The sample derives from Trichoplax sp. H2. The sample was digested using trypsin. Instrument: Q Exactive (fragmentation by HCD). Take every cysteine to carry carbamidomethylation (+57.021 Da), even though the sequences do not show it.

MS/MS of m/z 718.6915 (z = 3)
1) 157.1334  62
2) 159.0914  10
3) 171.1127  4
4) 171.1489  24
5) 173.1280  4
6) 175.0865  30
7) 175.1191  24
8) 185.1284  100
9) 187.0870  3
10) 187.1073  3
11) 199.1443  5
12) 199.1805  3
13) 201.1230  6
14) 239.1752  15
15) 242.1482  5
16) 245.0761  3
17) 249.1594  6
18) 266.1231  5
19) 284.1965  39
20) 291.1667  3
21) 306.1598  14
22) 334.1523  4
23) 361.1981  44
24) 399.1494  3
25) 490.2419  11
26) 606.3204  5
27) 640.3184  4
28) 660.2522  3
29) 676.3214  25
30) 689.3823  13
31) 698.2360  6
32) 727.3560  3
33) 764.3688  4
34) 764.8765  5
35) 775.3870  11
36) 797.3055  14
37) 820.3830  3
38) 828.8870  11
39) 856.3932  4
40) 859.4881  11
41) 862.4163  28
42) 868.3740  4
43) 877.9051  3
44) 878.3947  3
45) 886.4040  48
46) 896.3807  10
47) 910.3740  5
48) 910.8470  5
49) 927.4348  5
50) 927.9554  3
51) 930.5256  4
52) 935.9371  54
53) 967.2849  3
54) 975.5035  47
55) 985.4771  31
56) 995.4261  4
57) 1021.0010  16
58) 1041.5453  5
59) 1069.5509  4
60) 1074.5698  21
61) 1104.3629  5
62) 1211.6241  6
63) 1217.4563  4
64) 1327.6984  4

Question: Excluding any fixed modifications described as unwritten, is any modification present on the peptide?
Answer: No reportable modification.

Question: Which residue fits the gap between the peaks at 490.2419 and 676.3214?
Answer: The residue matching the gap of 186.0795 is tryptophan (W), residue mass 186.0793.

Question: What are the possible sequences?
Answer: LAVVDESNDHVLSVWEWR 0.99

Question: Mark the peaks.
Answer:
y1 +R 175.1191
y2 +W 361.1981
y3 +E 490.2419
y4 +W 676.3214
y5 +V 775.3870
y6 +S 862.4163
y7 +L 975.5035
y8 +V 1074.5698
y9 +H 1211.6241
y9++ 606.3204
y12++ +SND 764.3688
y13++ +E 828.8870
y14++ +D 886.4040
y15++ +V 935.9371
y16++ +V 985.4771
y17++ +A 1021.0010
b2 +LA 185.1284
b3 +V 284.1965
y13-NH3++ 820.3830
y15-NH3++ 927.4348
a2 157.1334
internal AV 171.1127
internal VV-CO 171.1489
internal LS-CO 173.1280
internal SV 187.1073
internal VV 199.1443
internal LS 201.1230
internal DE 245.0761
imm(W) 159.0914
y12++ M+1 764.8765